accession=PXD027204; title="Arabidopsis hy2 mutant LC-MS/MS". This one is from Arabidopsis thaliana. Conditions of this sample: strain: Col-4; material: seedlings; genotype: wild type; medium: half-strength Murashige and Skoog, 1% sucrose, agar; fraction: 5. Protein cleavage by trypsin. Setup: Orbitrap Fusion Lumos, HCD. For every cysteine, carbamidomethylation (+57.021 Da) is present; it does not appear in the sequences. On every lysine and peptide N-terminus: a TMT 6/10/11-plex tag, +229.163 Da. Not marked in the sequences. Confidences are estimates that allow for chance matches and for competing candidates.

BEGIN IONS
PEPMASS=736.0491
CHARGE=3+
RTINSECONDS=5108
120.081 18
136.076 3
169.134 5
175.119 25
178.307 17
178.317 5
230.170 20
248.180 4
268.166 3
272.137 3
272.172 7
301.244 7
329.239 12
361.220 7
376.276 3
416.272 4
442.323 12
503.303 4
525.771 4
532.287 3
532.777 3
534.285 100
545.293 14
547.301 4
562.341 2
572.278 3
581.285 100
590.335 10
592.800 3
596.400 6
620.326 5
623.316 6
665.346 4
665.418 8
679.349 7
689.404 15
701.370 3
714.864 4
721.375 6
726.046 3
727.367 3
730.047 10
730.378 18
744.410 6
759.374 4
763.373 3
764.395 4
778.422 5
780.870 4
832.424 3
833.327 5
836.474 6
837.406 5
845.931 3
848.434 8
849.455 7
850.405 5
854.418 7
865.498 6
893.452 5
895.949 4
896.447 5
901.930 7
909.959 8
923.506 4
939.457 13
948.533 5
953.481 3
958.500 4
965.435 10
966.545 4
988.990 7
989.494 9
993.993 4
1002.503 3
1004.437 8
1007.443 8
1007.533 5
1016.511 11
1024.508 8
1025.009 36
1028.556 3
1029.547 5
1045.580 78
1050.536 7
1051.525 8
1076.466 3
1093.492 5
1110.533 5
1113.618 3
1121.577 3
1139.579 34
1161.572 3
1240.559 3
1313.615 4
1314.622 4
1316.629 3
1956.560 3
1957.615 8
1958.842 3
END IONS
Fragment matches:
- 175.119: y1
- 679.349: y5
- 778.422: y6
- 849.455: y7
- 948.533: y8
- 1045.580: y9
- 759.374: y13++
- 895.949: y16++
- 939.457: y17++
- 329.239: b1
- 416.272: b2
- 503.303: b3
- 590.335: b4
- 689.404: b5
- 836.474: b6
- 923.506: b7
- 1161.572: b9
- 272.137: y2-NH3
- 1028.556: y9-NH3
- 301.244: a1
- 562.341: a4
- 730.047: prec-H2O+++
- 730.378: prec-NH3+++
- 268.166: int PVA
- 120.081: immonium F
- 136.076: immonium Y
- 230.170: intact tag
- 896.447: y16++ isotope
Hits:
1) VSSSVFSTDPVAVYQVNR, carrying a sodium ion in place of a proton (+21.982 Da) at an undetermined site, probable, 90%